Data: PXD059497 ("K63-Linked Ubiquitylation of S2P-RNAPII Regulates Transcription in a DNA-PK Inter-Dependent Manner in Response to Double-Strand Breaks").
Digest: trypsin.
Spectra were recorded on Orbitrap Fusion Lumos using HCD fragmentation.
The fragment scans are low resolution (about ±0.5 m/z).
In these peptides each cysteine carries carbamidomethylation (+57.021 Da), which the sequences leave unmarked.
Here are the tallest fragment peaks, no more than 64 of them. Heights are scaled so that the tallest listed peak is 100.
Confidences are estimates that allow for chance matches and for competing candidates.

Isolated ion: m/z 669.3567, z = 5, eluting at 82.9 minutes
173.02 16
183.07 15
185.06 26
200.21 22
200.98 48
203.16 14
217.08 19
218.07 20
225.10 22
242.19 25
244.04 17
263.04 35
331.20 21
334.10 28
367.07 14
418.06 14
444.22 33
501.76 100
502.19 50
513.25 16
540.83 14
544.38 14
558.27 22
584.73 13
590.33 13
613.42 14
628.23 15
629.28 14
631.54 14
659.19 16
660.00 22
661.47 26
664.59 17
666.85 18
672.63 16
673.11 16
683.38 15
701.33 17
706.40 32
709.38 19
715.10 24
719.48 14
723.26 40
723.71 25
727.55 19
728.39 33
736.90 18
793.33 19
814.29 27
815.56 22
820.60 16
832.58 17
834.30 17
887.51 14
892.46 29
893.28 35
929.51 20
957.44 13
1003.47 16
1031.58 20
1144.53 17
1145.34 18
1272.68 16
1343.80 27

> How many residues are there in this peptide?
It contains 30 residues.

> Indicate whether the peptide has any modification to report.
No modifications to list.

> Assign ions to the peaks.
y2 at 218.07; y3 at 331.20; b8++ at 444.22; b9++ at 501.76; b10++ at 558.27; y5 at 590.33; y12++ at 672.63; y6-NH3 at 701.33; b13++ at 723.26; b15++ at 815.56; b8 at 887.51; y16++ at 893.28; y9 at 1031.58; y10 at 1144.53; y11 at 1272.68; y12 at 1343.80

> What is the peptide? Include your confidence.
{"RKLEGDSTDLSDQIAELQAQIAELKMQLAK": "firm, 99%"}

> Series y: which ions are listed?
y2, y3, y5, y9, y10, y11, y12 and y16.

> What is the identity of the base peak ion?
At m/z 501.76: b9++, corresponding to the first 9 residues (RKLEGDSTD), charge 2+.